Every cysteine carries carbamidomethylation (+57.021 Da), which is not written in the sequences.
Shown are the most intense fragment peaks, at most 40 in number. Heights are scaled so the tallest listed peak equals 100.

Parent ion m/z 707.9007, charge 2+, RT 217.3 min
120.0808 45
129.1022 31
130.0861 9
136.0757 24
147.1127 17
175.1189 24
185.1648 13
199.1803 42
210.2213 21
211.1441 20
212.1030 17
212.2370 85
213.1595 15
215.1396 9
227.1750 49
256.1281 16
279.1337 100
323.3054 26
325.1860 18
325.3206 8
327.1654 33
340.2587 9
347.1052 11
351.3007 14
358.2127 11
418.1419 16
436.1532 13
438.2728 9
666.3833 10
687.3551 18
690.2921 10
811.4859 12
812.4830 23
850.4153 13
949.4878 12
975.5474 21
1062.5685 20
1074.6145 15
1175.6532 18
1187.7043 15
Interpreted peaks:
279.13,y2 +PY
666.38,b6
325.19,LPN internal
358.21,PLF internal
438.27,LPNI internal
120.08,F immonium
136.08,Y immonium
Top hit: LDLPNILPLFPY
P(correct): 50%
Also possible: LPEVKELESLEK at M+1, probability 20%; something unlisted, probability 30%
The evidence is split between these peptides.

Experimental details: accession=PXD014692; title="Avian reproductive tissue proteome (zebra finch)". Sample organism: Taeniopygia guttata. Sample details: run type: fraction series; extract: RIPA buffer protein extract, SDS-PAGE in-gel tryptic digest. The digesting enzyme was trypsin. Fragmentation was carried out by HCD, with Q Exactive as the instrument.